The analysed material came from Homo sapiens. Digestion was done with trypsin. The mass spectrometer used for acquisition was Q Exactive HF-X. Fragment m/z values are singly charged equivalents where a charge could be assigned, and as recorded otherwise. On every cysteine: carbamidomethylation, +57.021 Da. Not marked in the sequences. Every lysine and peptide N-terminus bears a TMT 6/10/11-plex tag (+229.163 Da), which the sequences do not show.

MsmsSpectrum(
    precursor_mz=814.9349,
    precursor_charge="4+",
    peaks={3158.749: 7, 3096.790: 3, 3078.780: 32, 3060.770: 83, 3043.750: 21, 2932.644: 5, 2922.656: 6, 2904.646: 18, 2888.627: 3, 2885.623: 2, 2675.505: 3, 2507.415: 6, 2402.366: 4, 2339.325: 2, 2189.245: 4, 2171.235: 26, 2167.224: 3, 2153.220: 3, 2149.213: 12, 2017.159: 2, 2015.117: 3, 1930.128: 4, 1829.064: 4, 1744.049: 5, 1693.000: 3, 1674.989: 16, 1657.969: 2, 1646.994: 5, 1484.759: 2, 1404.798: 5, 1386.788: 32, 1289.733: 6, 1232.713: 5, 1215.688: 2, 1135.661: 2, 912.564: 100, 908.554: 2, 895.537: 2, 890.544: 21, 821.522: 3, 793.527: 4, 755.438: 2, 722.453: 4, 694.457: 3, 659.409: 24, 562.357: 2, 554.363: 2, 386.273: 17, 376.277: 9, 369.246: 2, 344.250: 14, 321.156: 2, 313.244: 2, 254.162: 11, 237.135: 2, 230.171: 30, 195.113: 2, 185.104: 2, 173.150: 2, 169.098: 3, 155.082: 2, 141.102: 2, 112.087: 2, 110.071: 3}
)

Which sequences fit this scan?
RPAPAVS(ph)PGSWKPGPPGS(ph)PRPWK
Reliability: fairly confident
Runners-up: RPAPAVSPGS(ph)WKPGPPGS(ph)PRPWK [doubtful]
The peaks do not settle the modification site.

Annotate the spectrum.
912.56 [y5], 1386.79 [y11-H3PO4], 230.17 [cleaved tag], 2171.24 [y16-H3PO4], 659.41 [y3], 890.54 [b7-H3PO4], 386.27 [b1], 1674.99 [b12-H3PO4], 254.16 [internal PR], 376.28 [y1], 1289.73 [y10-H3PO4], 1232.71 [y9-H3PO4], 1744.05 [y12-H3PO4], 1829.06 [b14-H3PO4], 793.53 [a6], 722.45 [b5], 1930.13 [y13-H3PO4], 821.52 [b6], 169.10 [internal PA], 694.46 [a5], 2017.16 [y14-H3PO4], 155.08 [internal PG], 895.54 [y5-NH3], 195.11 [internal PP], 554.36 [b3], 562.36 [y2], 141.10 [internal PA-CO], 1135.66 [y8-H3PO4], 1484.76 [y11], 112.09 [immonium R-NH3]